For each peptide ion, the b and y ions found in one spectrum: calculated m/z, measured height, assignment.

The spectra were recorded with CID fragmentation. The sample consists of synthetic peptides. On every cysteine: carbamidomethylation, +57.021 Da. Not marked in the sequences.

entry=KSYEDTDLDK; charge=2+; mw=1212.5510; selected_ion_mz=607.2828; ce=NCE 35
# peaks
ion 1085.463: 100 "y9"
ion 839.342: 47 "b7"
ion 375.224: 38 "y3"
ion 591.298: 37 "y5"
ion 1067.453: 35 "b9"
ion 998.431: 31 "y8"
ion 706.325: 20 "y6"
ion 623.267: 20 "b5"
ion 952.426: 12 "b8"
ion 835.368: 11 "y7"
ion 262.140: 9 "y2"
ion 490.251: 7 "y4"
ion 508.240: 4 "b4"
ion 216.134: 3 "b2"
ion 379.198: 1 "b3"
ion 499.719: 1 "y8++"
ion 724.315: 1 "b6"
ion 534.230: 1 "b9++"
ion 543.235: 1 "y9++"
ion 296.153: 1 "y5++"
ion 362.661: 1 "b6++"
ion 420.175: 1 "b7++"
END

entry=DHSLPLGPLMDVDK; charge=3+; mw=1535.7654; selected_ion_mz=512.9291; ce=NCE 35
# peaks
ion 409.210: 100 "y7++"
ion 409.214: 100 "b8++"
ion 437.721: 66 "y8++"
ion 720.360: 40 "y6"
ion 720.367: 40 "b7"
ion 663.346: 31 "b6"
ion 607.276: 19 "y5"
ion 360.683: 18 "y6++"
ion 360.687: 18 "b7++"
ion 361.208: 18 "y3"
ion 465.756: 15 "b9++"
ion 817.412: 14 "y7"
ion 817.420: 14 "b8"
ion 494.263: 13 "y9++"
ion 476.235: 10 "y4"
ion 874.434: 9 "y8"
ion 531.276: 7 "b10++"
ion 453.209: 6 "b4"
ion 550.262: 5 "b5"
ion 638.324: 4 "b12++"
ion 588.790: 3 "b11++"
ion 542.789: 3 "y10++"
ion 332.177: 3 "b6++"
ion 695.837: 3 "b13++"
ion 253.093: 2 "b2"
ion 599.331: 2 "y11++"
ion 711.376: 2 "y13++"
ion 275.635: 2 "b5++"
ion 930.504: 2 "b9"
ion 262.140: 2 "y2"
ion 304.141: 2 "y5++"
ion 642.847: 1 "y12++"
ion 227.108: 1 "b4++"
ion 340.125: 1 "b3"
ion 147.113: 1 "y1"
ion 987.518: 1 "y9"
ion 238.621: 1 "y4++"
ion 1061.545: 1 "b10"
ion 181.108: 1 "y3++"
ion 1176.572: 1 "b11"
ion 1275.640: 1 "b12"
ion 1084.571: 1 "y10"
END

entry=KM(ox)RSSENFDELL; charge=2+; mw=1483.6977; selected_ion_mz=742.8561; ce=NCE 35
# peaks
ion 677.309: 100 "b11++"
ion 620.767: 35 "b10++"
ion 556.245: 21 "b9++"
ion 636.324: 10 "y5"
ion 1111.484: 9 "b9"
ion 1356.610: 9 "y11"
ion 735.345: 6 "b6"
ion 996.457: 5 "b8"
ion 498.732: 4 "b8++"
ion 849.388: 4 "b7"
ion 1240.526: 3 "b10"
ion 606.303: 3 "b5"
ion 245.186: 2 "y2"
ion 678.809: 2 "y11++"
ion 1209.575: 1 "y10"
ion 374.229: 1 "y3"
ion 368.176: 1 "b6++"
ion 432.239: 1 "b3"
ion 489.255: 1 "y4"
ion 425.198: 1 "b7++"
ion 519.271: 1 "b4"
ion 605.291: 1 "y10++"
ion 1053.474: 1 "y9"
ion 966.441: 1 "y8"
ion 1353.610: 1 "b11"
ion 879.409: 1 "y7"
ion 750.367: 1 "y6"
ion 276.138: 1 "b2"
END

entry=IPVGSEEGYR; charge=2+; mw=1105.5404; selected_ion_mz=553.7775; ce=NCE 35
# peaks
ion 497.235: 100 "y9++"
ion 797.342: 28 "y7"
ion 896.411: 18 "y8"
ion 993.464: 6 "y9"
ion 740.321: 5 "y6"
ion 211.144: 4 "b2"
ion 395.204: 3 "y3"
ion 524.246: 3 "y4"
ion 448.709: 3 "y8++"
ion 653.289: 3 "y5"
ion 310.213: 2 "b3"
ion 712.351: 1 "b7"
ion 367.234: 1 "b4"
ion 583.309: 1 "b6"
ion 454.266: 1 "b5"
ion 932.436: 1 "b9"
ion 338.182: 1 "y2"
ion 175.119: 1 "y1"
ion 769.373: 1 "b8"
ion 370.664: 1 "y6++"
ion 399.175: 1 "y7++"
ion 327.148: 1 "y5++"
END

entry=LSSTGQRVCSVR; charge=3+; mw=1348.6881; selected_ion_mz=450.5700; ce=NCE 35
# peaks
ion 575.293: 100 "y10++"
ion 618.809: 45 "y11++"
ion 481.253: 33 "y8++"
ion 531.777: 30 "y9++"
ion 201.123: 18 "b2"
ion 388.713: 5 "y6++"
ion 389.203: 5 "b4"
ion 415.230: 5 "b8++"
ion 521.250: 4 "y4"
ion 620.318: 3 "y5"
ion 574.283: 2 "b6"
ion 175.119: 2 "y1"
ion 365.696: 2 "b7++"
ion 495.245: 1 "b9++"
ion 452.743: 1 "y7++"
ion 361.219: 1 "y3"
ion 538.761: 1 "b10++"
ion 288.155: 1 "b3"
ion 1076.515: 1 "b10"
ion 446.225: 1 "b5"
ion 274.187: 1 "y2"
ion 261.129: 1 "y4++"
ion 181.113: 1 "y3++"
ion 904.478: 1 "y7"
ion 776.420: 1 "y6"
ion 829.453: 1 "b8"
ion 730.384: 1 "b7"
END

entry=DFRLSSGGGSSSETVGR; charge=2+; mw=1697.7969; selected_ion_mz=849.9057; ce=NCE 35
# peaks
ion 792.392: 100 "y16++"
ion 1167.524: 4 "y13"
ion 1280.608: 4 "y14"
ion 432.257: 3 "y4"
ion 993.460: 3 "y11"
ion 1267.555: 3 "b13"
ion 735.363: 3 "y7"
ion 822.395: 3 "y8"
ion 1080.492: 2 "y12"
ion 718.858: 2 "y15++"
ion 820.395: 2 "b8"
ion 936.438: 2 "y10"
ion 763.373: 1 "b7"
ion 734.339: 1 "b15++"
ion 1524.693: 1 "b16"
ion 648.331: 1 "y6"
ion 419.204: 1 "b3"
ion 879.417: 1 "y9"
ion 1051.480: 1 "b11"
ion 619.320: 1 "b5"
ion 1467.671: 1 "b15"
ion 706.352: 1 "b6"
ion 1138.512: 1 "b12"
ion 561.299: 1 "y5"
ion 877.416: 1 "b9"
ion 1368.603: 1 "b14"
ion 964.448: 1 "b10"
ion 532.288: 1 "b4"
ion 634.281: 1 "b13++"
ion 331.209: 1 "y3"
ion 584.265: 1 "y13++"
ion 440.212: 1 "y9++"
ion 263.103: 1 "b2"
ion 640.807: 1 "y14++"
ion 497.233: 1 "y11++"
ion 526.244: 1 "b11++"
ion 410.701: 1 "b8++"
ion 439.212: 1 "b9++"
END

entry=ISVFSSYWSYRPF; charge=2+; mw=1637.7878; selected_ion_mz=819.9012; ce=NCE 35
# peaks
ion 855.415: 100 "y6"
ion 1376.663: 99 "b11"
ion 669.336: 71 "y5"
ion 1105.510: 56 "y8"
ion 1192.542: 53 "y9"
ion 1018.478: 50 "y7"
ion 419.240: 44 "y3"
ion 763.359: 41 "y12++"
ion 1339.611: 40 "y10"
ion 688.835: 38 "b11++"
ion 582.303: 38 "y4"
ion 784.388: 35 "b7"
ion 263.139: 23 "y2"
ion 719.843: 23 "y11++"
ion 670.309: 19 "y10++"
ion 1220.562: 18 "b10"
ion 970.467: 15 "b8"
ion 737.362: 12 "b12++"
ion 1057.499: 10 "b9"
ion 621.324: 7 "b6"
ion 447.260: 5 "b4"
ion 1438.679: 5 "y11"
ion 534.292: 4 "b5"
ion 428.211: 2 "y6++"
ion 300.192: 2 "b3"
END

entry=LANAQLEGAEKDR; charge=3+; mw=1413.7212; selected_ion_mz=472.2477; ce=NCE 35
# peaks
ion 615.807: 100 "y11++"
ion 651.326: 13 "y12++"
ion 558.786: 8 "y10++"
ion 185.128: 6 "b2"
ion 523.267: 5 "y9++"
ion 459.238: 4 "y8++"
ion 338.175: 2 "y6++"
ion 299.171: 1 "b3"
ion 402.696: 1 "y7++"
ion 620.812: 1 "b12++"
ion 370.208: 1 "b4"
ion 175.119: 1 "y1"
ion 675.342: 1 "y6"
ion 498.267: 1 "b5"
ion 418.241: 1 "y3"
ion 611.351: 1 "b6"
ion 740.394: 1 "b7"
ion 804.385: 1 "y7"
ion 290.146: 1 "y2"
ion 547.283: 1 "y4"
ion 917.469: 1 "y8"
ion 309.664: 1 "y5++"
ion 797.415: 1 "b8"
ion 209.624: 1 "y3++"
ion 868.452: 1 "b9"
ion 274.145: 1 "y4++"
ion 997.495: 1 "b10"
ion 1045.527: 1 "y9"
END

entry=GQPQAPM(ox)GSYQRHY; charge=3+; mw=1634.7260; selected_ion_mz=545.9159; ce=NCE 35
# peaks
ion 725.830: 100 "y12++"
ion 726.324: 100 "b7"
ion 455.712: 9 "y7++"
ion 186.087: 5 "b2"
ion 577.756: 2 "y9++"
ion 529.230: 2 "y8++"
ion 613.275: 2 "y10++"
ion 182.081: 1 "y1"
ion 677.304: 1 "y11++"
ion 475.241: 1 "y3"
ion 482.236: 1 "b5"
ion 910.417: 1 "y7"
ion 411.199: 1 "b4"
ion 783.345: 1 "b8"
ion 427.201: 1 "y6++"
ion 283.140: 1 "b3"
ion 766.363: 1 "y5"
ion 579.289: 1 "b6"
ion 383.685: 1 "y5++"
ion 603.300: 1 "y4"
ion 319.140: 1 "y2"
ion 659.304: 1 "b12++"
ion 238.124: 1 "y3++"
ion 853.395: 1 "y6"
ion 870.377: 1 "b9"
ion 1154.505: 1 "y9"
ion 1033.441: 1 "b10"
END

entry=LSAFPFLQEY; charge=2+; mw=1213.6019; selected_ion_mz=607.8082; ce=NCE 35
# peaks
ion 796.388: 100 "y6"
ion 776.434: 50 "b7"
ion 419.229: 40 "b4"
ion 439.182: 35 "y3"
ion 904.493: 14 "b8"
ion 663.350: 12 "b6"
ion 1033.535: 12 "b9"
ion 552.266: 9 "y4"
ion 516.282: 6 "b5"
ion 699.335: 6 "y5"
ion 272.160: 5 "b3"
ion 311.124: 5 "y2"
ion 182.081: 4 "y1"
ion 943.456: 3 "y7"
ion 201.123: 1 "b2"
ion 1014.493: 1 "y8"
ion 1101.525: 1 "y9"
END